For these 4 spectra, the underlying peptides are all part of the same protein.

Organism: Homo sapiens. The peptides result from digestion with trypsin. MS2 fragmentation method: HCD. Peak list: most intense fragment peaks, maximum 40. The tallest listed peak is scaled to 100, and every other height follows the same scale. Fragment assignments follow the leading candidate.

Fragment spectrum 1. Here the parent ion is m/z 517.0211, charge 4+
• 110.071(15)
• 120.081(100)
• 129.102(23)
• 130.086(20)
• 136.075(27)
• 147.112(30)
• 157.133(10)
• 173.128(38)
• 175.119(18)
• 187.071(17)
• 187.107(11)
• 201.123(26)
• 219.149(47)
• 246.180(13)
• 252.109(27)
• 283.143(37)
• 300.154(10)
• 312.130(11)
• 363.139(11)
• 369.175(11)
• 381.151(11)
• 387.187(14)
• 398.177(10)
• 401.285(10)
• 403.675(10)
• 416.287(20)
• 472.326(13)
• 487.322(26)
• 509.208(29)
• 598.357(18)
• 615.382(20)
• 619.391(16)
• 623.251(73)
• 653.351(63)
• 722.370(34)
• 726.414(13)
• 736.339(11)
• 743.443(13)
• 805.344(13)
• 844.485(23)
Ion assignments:
  110.071 immonium H
  129.102 y1-H2O
  130.086 y1-NH3
  147.112 y1
  173.128 int LS-CO
  187.071 int AD
  201.123 int LS
  246.180 y2
  252.109 b2
  300.154 int LAD
  312.130 b5^2
  363.139 b3-H2O
  381.151 b3
  387.187 int SLAD
  403.675 b7-NH3^2
  416.287 y4
  487.322 y5
  509.208 b4
  598.357 y6-NH3
  615.382 y6
  623.251 b5
  726.414 y7-NH3
  736.339 b6
  743.443 y7
  844.485 y8
Candidate peptides:
1) HNEQNLSLADVTQQAGLVK [confident]

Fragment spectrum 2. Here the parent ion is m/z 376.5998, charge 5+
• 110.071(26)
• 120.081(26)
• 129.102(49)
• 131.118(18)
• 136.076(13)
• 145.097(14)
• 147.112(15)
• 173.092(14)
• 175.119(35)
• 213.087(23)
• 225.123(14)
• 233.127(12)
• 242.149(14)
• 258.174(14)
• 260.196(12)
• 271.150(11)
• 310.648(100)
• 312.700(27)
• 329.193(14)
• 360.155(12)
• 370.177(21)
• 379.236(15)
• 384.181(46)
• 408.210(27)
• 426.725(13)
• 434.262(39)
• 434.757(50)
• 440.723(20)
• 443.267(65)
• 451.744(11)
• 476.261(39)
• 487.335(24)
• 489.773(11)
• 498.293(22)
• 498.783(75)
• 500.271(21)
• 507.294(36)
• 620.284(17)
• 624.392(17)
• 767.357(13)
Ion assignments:
  110.071 immonium H
  120.081 immonium F
  129.102 y1-H2O
  136.076 immonium Y
  147.112 y1
  213.087 int PD
  260.196 y2
  271.150 b2
  310.648 b5^2
  312.700 y5^2
  360.155 int PDF
  384.181 b6^2
  408.210 b3
  440.723 b7^2
  451.744 y7^2
  487.335 y4
  500.271 y8^2
  620.284 b5
  624.392 y5
  767.357 b6
Candidate peptides:
1) NRHPDFLPYDHARIK [confident]

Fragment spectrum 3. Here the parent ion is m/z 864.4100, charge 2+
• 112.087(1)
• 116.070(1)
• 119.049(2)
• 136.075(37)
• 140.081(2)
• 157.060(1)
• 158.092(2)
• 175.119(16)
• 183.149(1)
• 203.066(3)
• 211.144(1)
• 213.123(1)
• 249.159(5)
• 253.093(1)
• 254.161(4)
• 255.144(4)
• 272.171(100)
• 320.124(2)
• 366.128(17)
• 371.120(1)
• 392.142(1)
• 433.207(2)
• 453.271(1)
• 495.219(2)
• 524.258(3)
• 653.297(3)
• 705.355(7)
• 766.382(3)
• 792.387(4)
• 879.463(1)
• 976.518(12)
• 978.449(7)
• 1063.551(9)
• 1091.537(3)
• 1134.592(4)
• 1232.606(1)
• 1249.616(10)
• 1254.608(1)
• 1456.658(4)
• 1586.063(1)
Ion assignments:
  112.087 immonium R-NH3
  136.075 immonium Y
  158.092 y1-NH3
  175.119 y1
  183.149 int PI-CO
  203.066 b2
  211.144 int PI
  253.093 int HD
  254.161 y2-H2O
  255.144 y2-NH3
  272.171 y2
  366.128 b3
  453.271 int PIIE
  495.219 int IEHD
  524.258 y4
  653.297 y5
  705.355 int PIIEHD
  766.382 y6
  879.463 y7
  976.518 y8
  1063.551 y9
  1134.592 y10
  1249.616 y11
  1456.658 b13
Candidate peptides:
1) SDYIN(+0.98)ASPIIEHDPR [confident]

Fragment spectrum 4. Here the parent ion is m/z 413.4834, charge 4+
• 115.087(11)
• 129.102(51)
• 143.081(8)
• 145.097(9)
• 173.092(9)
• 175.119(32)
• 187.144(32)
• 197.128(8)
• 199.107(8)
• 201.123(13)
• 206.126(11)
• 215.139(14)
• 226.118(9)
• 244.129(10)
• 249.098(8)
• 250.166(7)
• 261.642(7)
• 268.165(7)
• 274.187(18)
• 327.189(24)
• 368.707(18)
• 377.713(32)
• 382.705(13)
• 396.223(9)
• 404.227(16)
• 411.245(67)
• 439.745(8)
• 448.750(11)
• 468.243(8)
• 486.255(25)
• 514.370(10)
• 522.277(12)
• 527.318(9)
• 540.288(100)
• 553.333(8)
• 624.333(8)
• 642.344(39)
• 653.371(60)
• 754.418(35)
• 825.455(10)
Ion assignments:
  115.087 int AA-CO
  129.102 a2
  143.081 int AA
  145.097 int AT-CO
  173.092 int AT
  175.119 y1
  187.144 int TL-CO
  197.128 int TL-H2O
  199.107 b4-NH3^2
  206.126 y3^2
  215.139 int TL
  226.118 int AAT-H2O
  244.129 int AAT
  261.642 y4-H2O^2
  268.165 b3-NH3
  274.187 y2
  327.189 y5^2
  368.707 y6-H2O^2
  377.713 y6^2
  396.223 b4-H2O
  404.227 y7-H2O^2
  411.245 y3
  439.745 y8-H2O^2
  448.750 y8^2
  486.255 int KEID
  522.277 y4-H2O
  527.318 b5
  540.288 y4
  624.333 b6-H2O
  642.344 b6
  653.371 y5
  754.418 y6
  825.455 y7
Candidate peptides:
1) GVKEIDIAATLEHVR [confident]

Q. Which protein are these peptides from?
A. Receptor-type tyrosine-protein phosphatase-like N (PTPRN, Q16849).

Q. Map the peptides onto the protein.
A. HNEQNLSLADVTQQAGLVK (520-538), NRHPDFLPYDHARIK (738-752), SDYINASPIIEHDPR (762-776), GVKEIDIAATLEHVR (932-946).

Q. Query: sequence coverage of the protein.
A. Out of 979 residues, 64; that is 7%.